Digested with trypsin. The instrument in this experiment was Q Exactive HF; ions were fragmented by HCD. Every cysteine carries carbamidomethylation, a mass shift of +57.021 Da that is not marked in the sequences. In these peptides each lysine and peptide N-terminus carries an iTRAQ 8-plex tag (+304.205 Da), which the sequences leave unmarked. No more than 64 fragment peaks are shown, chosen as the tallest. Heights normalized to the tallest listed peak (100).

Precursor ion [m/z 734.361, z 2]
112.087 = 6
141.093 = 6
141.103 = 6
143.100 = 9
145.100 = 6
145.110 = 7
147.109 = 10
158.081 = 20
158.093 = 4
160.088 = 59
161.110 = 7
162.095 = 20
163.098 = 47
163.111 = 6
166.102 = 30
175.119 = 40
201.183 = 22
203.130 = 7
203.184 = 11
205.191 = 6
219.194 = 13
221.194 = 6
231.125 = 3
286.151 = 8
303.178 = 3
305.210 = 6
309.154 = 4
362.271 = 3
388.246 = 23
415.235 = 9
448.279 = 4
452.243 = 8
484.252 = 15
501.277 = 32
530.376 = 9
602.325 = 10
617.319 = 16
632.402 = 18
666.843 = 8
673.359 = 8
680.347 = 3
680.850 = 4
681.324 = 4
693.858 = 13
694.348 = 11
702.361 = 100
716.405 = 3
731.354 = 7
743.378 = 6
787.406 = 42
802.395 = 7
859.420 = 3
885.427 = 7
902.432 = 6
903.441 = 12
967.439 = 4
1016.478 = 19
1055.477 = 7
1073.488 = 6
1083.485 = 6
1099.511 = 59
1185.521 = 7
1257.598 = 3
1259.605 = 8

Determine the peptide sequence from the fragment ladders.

Precursor m/z = 734.361, charge = 2+, neutral mass = 1466.707 Da.

y series read C-terminus first; origin at water plus a proton (19.018):
y1 175.119: +156.101 = R
y2 303.178: +128.059 = Q
y4 501.277: +198.099 = a gap (could be P + T, in either order)
y5 602.325: +101.048 = T
y6 673.359: +71.034 = A
y7 787.406: +114.047 = N
y8 902.432: +115.026 = D
y9 1016.478: +114.046 = N
Delta (MH+ - last y): 451.24 = M(+15.99) with the terminal +304.21

From the N-terminus, the b series, with one proton (1.007) as its origin:
b1 452.243: +451.236 = M(+15.99) with the terminal +304.21
b3 681.324: +229.081 = a gap (could be D + N, in either order)
b? 967.439: +286.115 = a gap, not read here

Together the steps give M(ox)NDNAT[198.099 Da]QR, with each open stretch written as its mass.

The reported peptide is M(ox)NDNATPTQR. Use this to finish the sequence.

198.099 = PT (calculated 198.100)
Its calculated mass is 1466.709 Da, and the precursor gives 1466.707.

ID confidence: 99%
Fragment matches: 175.119 is y1, 303.178 is y2, 501.277 is y4, 602.325 is y5, 673.359 is y6, 787.406 is y7, 902.432 is y8, 1016.478 is y9, 452.243 is b1, 681.324 is b3, 967.439 is b6, 158.093 is y1-NH3, 286.151 is y2-NH3, 484.252 is y4-NH3, 617.319 is b3-CH4SO, 802.395 is b5-CH4SO, 903.441 is b6-CH4SO, 702.361 is precursor-CH4SO^2, 112.087 is immonium R-NH3